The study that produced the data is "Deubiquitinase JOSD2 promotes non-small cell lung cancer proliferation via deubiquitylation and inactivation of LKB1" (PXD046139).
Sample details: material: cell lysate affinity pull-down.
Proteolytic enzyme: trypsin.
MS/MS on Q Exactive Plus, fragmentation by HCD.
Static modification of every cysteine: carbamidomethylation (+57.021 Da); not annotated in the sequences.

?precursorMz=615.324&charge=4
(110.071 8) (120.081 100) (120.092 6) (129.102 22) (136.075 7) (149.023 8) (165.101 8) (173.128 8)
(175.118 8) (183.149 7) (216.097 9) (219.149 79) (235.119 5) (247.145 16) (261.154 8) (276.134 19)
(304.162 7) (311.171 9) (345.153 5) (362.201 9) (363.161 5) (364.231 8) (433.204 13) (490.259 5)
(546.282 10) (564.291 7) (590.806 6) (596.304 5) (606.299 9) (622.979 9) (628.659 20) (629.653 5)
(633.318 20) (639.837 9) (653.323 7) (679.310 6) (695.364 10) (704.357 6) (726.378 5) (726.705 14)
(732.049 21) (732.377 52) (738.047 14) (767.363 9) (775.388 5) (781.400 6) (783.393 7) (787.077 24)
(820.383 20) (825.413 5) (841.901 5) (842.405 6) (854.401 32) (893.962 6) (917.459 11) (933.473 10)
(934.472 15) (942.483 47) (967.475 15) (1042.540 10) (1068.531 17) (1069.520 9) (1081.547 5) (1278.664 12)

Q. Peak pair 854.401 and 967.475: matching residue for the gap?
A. That is a gap of 113.074, so it matches leucine or isoleucine (L/I) (residue mass 113.084).

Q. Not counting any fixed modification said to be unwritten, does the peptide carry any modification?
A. Nope.

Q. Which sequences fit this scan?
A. VFQSLPHENKPLTLSNYQTNK
Confidence in the match: firm, 99%
Not ruled out: none found

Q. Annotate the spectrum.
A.
- imm. F, 120.081
- a2+, 219.149
- y16++, 942.483
- y7+, 854.401
- y20+++, 787.077
- y1-H2O+, 129.102
- y16+++, 628.659
- internal FQ, 276.134
- y9+, 1068.531
- b2+, 247.145
- y8+, 967.475
- y19+++, 738.047
- y11+, 1278.664
- y16-H2O++, 933.473
- y18++, 1042.540
- y18+++, 695.364
- y11++, 639.837
- internal QS, 216.097
- y6+, 767.363
- y3+, 362.201
- internal PHENK, 606.299
- y2+, 261.154
- imm. H, 110.071
- y5+, 653.323
- imm. Y, 136.075
- y15++, 893.962
- b10++, 590.806
- y4+, 490.259
- y15+++, 596.304
- y14++, 825.413
- internal PH, 235.119

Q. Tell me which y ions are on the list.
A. y2, y3, y4, y5, y6, y7, y8, y9, y11, y14, y15, y16, y18, y19 and y20.

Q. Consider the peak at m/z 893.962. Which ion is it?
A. m/z 893.962 is y15++: the last 15 residues (HENKPLTLSNYQTNK), charge 2+.

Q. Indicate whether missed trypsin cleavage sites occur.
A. Missed sites: 0.

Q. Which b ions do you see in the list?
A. b2 and b10.